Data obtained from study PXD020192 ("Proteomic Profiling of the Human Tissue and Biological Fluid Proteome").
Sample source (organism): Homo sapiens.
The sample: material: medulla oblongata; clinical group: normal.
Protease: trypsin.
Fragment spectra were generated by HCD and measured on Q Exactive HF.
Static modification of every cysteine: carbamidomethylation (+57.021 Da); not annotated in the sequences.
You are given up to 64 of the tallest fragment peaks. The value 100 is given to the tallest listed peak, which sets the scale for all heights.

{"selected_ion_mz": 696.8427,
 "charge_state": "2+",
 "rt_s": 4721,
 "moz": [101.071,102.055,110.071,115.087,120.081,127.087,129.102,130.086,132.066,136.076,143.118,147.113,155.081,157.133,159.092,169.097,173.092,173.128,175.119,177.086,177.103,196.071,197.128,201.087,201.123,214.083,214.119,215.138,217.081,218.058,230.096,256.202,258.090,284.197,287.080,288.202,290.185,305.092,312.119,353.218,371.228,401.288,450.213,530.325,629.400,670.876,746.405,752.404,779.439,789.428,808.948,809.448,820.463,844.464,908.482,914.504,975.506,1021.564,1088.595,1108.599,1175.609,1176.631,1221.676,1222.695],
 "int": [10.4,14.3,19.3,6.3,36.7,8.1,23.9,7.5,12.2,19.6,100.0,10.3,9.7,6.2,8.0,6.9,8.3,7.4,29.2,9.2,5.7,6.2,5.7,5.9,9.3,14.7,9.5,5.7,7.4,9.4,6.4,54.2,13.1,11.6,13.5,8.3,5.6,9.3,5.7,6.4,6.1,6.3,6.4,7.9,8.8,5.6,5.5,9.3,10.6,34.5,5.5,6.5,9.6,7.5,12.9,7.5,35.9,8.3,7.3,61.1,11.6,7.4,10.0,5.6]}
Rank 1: GCSLWCVELIR [near certain, 99%]
PTMs: only the fixed ones
Elemental formula: C60H97N17O17S2
Monoisotopic mass: 1391.6690 Da
Precursor error: +1.3 ppm
Intensity explained: 24%
Backbone bonds with an ion: 9 of 10
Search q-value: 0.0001
From protein: Queuosine 5'-phosphate N-glycosylase/hydrolase (QNG1, Q5T6V5)
Position in protein: 280-290
Protein's organism: Homo sapiens
Peak labels:
975.506: y7+
789.428: y6+
175.119: y1+
102.055: immonium E
287.080: b3-H2O+
1175.609: y9+
218.058: b2+
305.092: b3+
629.400: y5+
288.202: y2+
159.092: immonium W
530.325: y4+
1088.595: y8+
401.288: y3+